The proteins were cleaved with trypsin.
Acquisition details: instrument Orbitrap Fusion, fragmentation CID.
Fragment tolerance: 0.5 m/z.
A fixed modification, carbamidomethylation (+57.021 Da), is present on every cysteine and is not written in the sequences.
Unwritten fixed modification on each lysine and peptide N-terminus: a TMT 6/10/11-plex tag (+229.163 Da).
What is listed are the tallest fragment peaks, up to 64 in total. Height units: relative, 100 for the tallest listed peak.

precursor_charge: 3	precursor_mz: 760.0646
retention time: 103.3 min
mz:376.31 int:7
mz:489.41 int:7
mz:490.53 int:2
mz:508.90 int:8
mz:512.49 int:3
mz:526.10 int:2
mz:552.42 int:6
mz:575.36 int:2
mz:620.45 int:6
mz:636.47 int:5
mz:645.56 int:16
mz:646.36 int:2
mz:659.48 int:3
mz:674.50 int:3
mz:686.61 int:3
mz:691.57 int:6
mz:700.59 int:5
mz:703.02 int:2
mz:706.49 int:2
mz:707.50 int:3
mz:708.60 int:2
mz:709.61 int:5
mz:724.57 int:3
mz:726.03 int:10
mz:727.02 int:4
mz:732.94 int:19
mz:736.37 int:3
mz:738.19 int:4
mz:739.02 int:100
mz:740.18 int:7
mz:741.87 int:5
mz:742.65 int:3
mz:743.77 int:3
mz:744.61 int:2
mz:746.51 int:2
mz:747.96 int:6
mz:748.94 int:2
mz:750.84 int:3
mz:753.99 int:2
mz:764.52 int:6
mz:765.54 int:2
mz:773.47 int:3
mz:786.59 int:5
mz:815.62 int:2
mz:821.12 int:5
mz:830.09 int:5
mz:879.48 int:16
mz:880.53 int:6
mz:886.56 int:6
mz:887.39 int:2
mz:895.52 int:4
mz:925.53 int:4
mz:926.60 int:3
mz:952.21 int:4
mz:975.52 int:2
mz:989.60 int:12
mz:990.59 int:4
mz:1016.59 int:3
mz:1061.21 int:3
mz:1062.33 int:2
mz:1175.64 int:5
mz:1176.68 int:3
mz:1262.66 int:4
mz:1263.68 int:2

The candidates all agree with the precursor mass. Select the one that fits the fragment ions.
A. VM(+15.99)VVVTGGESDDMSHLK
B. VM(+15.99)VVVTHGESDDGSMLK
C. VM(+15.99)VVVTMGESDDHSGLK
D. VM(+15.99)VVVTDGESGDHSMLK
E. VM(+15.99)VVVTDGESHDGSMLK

E
Matches (b and y ions) = 10 for A, 16 for B, 10 for C, 20 for D and 23 for E.

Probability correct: 99%
Labelled peaks:
879.48 → y6
645.56 → y10^2+
989.60 → b7
376.31 → y1
489.41 → y2
620.45 → y3
552.42 → y8^2+
880.53 → y6 isotope
764.52 → y5
830.09 → b14^2+
1175.64 → b9
700.59 → b11^2+
786.59 → b13^2+
1262.66 → b10
990.59 → b7 isotope
895.52 → b15^2+
773.47 → b5
1016.59 → y7
707.50 → y4
1176.68 → b9 isotope
674.50 → b4
746.51 → y5-H2O
703.02 → y11^2+
975.52 → y16^2+
1263.68 → b10 isotope
765.54 → y5 isotope
575.36 → b3
490.53 → y2 isotope